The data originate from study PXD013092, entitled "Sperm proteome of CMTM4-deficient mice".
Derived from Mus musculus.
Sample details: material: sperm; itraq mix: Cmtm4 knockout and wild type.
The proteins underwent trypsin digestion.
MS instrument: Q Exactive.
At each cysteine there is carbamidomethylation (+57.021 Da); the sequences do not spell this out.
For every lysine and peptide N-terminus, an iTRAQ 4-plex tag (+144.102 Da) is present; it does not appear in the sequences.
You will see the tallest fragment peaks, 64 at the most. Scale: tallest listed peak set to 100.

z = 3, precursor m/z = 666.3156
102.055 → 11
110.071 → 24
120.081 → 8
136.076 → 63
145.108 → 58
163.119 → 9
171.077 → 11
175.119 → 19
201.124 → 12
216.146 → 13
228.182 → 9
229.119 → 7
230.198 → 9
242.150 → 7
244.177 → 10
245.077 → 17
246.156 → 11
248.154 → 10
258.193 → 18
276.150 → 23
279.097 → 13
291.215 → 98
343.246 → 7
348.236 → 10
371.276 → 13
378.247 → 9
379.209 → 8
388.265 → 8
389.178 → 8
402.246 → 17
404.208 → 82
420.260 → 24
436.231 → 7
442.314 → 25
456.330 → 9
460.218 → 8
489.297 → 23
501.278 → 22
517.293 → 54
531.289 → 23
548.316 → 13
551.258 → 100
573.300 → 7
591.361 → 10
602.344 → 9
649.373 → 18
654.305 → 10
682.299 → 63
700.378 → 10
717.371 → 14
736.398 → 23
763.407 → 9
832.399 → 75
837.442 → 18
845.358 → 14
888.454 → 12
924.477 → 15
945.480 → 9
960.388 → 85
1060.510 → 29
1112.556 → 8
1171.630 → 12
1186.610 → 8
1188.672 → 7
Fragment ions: 551.258 (b_4), 291.215 (y_1), 960.388 (b_7), 136.076 (Y immonium), 682.299 (b_5), 145.108 (whole tag), 420.260 (y_2), 531.289 (y_3-NH3), 736.398 (y_5), 837.442 (y_6), 402.246 (y_2-H2O), 924.477 (y_7), 845.358 (b_6), 216.146 (b_1), 279.097 (int YD), 548.316 (y_3), 201.124 (int LS), 102.055 (E immonium), 654.305 (a_5), 379.209 (b_2), 436.231 (b_3), 229.119 (int DL)
Potential peptides:
  AYGDMYDLSTSTQEK: firm
Modified residues: only the fixed ones
Theoretical neutral mass: 1995.9339 Da
Intensity explained: 50%
Bonds covered: 13 of 14
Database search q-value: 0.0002
Taxon: Mus musculus